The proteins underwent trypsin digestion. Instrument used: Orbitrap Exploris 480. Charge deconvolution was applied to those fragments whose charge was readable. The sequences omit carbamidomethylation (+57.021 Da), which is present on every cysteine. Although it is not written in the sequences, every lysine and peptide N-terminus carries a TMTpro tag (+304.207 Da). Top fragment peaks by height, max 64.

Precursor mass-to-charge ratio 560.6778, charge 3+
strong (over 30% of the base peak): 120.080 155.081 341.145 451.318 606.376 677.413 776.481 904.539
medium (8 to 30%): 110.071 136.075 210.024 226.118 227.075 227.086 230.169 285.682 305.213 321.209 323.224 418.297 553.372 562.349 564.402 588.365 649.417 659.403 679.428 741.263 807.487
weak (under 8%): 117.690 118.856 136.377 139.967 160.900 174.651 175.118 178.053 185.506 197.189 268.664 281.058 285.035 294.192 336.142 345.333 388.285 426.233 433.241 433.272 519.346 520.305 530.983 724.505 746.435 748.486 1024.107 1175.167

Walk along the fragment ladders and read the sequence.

Given a precursor m/z of 560.6778 and a charge of 3+, the neutral mass equals 1679.012 Da.

y ladder from the C-terminus, baseline water + proton = 19.018:
y1 451.318: +432.300 = K(+304.21)
y2 564.402: +113.084 = L/I
y3 679.428: +115.026 = D
y 807.487: +128.059 = a mass that would fit Q, or A + G
y 904.539: +97.052 = P
Subtracting the last y ion from MH+: 775.48 = residues left unassigned

b ladder (N-terminus first), start = proton (1.007):
b1 418.297: +417.290 = L/I with the terminal +304.21
b2 519.346: +101.049 = T
b3 606.376: +87.030 = S
b4 677.413: +71.037 = A
b5 776.481: +99.068 = V

What the steps support is LTSAVP(128.059 Da)DLK; they leave the rest open. Mass does not tell L from I, so L stands for either.

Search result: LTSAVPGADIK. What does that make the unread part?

128.059 Da is GA, whose residues add up to 128.059.
Total: 1679.011 Da calculated, 1679.012 Da from the precursor.

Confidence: 0.99
Assigned peaks:
- internal PG, 155.081
- internal PGA, 226.118
- cleaved tag, 305.213
- internal PGAD, 341.145
- b1, 418.297
- y1, 451.318
- b2, 519.346
- y2, 564.402
- b3-H2O, 588.365
- b3, 606.376
- a4, 649.417
- b4-H2O, 659.403
- b4, 677.413
- y3, 679.428
- a5, 748.486
- b5, 776.481
- y5, 807.487
- y6, 904.539